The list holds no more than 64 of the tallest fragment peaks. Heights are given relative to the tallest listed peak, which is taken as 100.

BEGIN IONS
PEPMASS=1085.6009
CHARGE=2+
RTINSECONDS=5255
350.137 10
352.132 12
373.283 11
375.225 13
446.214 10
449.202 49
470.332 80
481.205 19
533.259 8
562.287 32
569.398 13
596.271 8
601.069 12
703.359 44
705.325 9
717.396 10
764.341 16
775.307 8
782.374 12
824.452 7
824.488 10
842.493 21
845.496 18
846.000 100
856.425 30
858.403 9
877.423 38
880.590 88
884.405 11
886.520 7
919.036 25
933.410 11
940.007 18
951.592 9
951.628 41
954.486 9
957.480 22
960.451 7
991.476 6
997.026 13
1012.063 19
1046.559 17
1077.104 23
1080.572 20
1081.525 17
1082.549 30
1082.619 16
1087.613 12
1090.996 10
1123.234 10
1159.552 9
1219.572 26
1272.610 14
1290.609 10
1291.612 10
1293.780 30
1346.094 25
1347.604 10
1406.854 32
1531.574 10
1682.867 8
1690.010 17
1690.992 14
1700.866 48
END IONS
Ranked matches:
1. EGFFPWIDQVAPTLVPLLK: secure
Modified residues: none | Elemental formula: C107H160N22O26 | Precursor mass error: -0.1 ppm | Share of listed intensity explained: 45% | Backbone bonds with an ion: 9 of 18 | Observed mass: 2169.187 Da
Assigned peaks: y3 (373.28), y4 (470.33), y5 (569.40), y8 (880.59), y9 (951.63), y12 (1293.78), y13 (1406.85), y15 (1690.01), y15++ (845.50), y16++ (919.04), b4 (481.21), b6 (764.34), b7 (877.42), b10 (1219.57), b11 (1290.61), b15 (1700.87), y18-H2O++ (1012.06), b11-H2O (1272.61), b15-H2O (1682.87), prec-NH3++ (1077.10), b11 iso1 (1291.61)

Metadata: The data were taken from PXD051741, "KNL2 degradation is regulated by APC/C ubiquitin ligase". Biological source: Arabidopsis thaliana. Recorded for this sample: extract: IgG bead affinity purification, in-gel tryptic digest. The peptides come from proteins digested with trypsin. Data acquired on maXis.